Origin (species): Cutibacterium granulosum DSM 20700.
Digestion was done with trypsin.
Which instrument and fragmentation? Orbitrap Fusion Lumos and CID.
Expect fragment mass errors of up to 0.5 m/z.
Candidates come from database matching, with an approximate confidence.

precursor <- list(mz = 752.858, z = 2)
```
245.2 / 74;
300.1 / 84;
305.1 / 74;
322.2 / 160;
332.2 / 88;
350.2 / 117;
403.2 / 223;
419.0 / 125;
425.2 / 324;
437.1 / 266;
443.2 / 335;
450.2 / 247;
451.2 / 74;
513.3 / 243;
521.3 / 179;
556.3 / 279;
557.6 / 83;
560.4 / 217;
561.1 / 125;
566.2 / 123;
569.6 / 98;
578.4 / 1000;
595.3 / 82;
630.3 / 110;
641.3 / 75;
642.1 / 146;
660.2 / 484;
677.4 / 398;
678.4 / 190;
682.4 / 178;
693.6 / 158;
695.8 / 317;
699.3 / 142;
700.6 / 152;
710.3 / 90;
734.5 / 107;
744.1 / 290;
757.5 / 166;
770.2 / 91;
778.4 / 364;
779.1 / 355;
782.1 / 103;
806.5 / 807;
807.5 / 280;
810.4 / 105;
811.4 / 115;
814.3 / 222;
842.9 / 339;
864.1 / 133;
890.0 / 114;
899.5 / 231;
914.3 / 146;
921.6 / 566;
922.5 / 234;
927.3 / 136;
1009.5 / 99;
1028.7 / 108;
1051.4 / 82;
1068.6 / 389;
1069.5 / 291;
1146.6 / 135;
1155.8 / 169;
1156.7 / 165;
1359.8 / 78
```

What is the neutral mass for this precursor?
The m/z less the proton mass (1.00728), all multiplied by 2, is 1503.701 Da.

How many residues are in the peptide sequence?
Peptide length = 13 residues.

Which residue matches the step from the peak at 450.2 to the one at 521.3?
The distance between the peaks is 71.1, which fits the residue mass of alanine (A), 71.0.

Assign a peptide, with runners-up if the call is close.
DAYSFDEVGAFRK
Est. probability: 99%

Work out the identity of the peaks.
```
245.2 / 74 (?);
300.1 / 84 (?);
305.1 / 74 (?);
322.2 / 160 (a3);
332.2 / 88 (b3-H2O);
350.2 / 117 (b3);
403.2 / 223 (?);
419.0 / 125 (?);
425.2 / 324 (?);
437.1 / 266 (b4);
443.2 / 335 (?);
450.2 / 247 (y3);
451.2 / 74 (y3 13C);
513.3 / 243 (?);
521.3 / 179 (y4);
556.3 / 279 (a5);
557.6 / 83 (?);
560.4 / 217 (y5-H2O);
561.1 / 125 (?);
566.2 / 123 (b5-H2O);
569.6 / 98 (?);
578.4 / 1000 (y5);
595.3 / 82 (?);
630.3 / 110 (?);
641.3 / 75 (?);
642.1 / 146 (?);
660.2 / 484 (y11 2+);
677.4 / 398 (y6);
678.4 / 190 (y6 13C);
682.4 / 178 (?);
693.6 / 158 (?);
695.8 / 317 (y12 2+);
699.3 / 142 (b6);
700.6 / 152 (?);
710.3 / 90 (?);
734.5 / 107 (?);
744.1 / 290 (prec-H2O 2+);
757.5 / 166 (?);
770.2 / 91 (?);
778.4 / 364 (?);
779.1 / 355 (?);
782.1 / 103 (?);
806.5 / 807 (y7);
807.5 / 280 (y7 13C);
810.4 / 105 (b7-H2O);
811.4 / 115 (?);
814.3 / 222 (?);
842.9 / 339 (?);
864.1 / 133 (?);
890.0 / 114 (?);
899.5 / 231 (?);
914.3 / 146 (?);
921.6 / 566 (y8);
922.5 / 234 (y8 13C);
927.3 / 136 (b8);
1009.5 / 99 (?);
1028.7 / 108 (?);
1051.4 / 82 (?);
1068.6 / 389 (y9);
1069.5 / 291 (y9 13C);
1146.6 / 135 (?);
1155.8 / 169 (y10);
1156.7 / 165 (?);
1359.8 / 78 (?)
```

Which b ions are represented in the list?
b3, b4, b6 and b8.

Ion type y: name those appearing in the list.
y3, y4, y5, y6, y7, y8, y9, y10, y11 and y12.

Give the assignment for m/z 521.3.
You are looking at y4 at m/z 521.3, which corresponds to the last 4 residues (AFRK), charge 1+.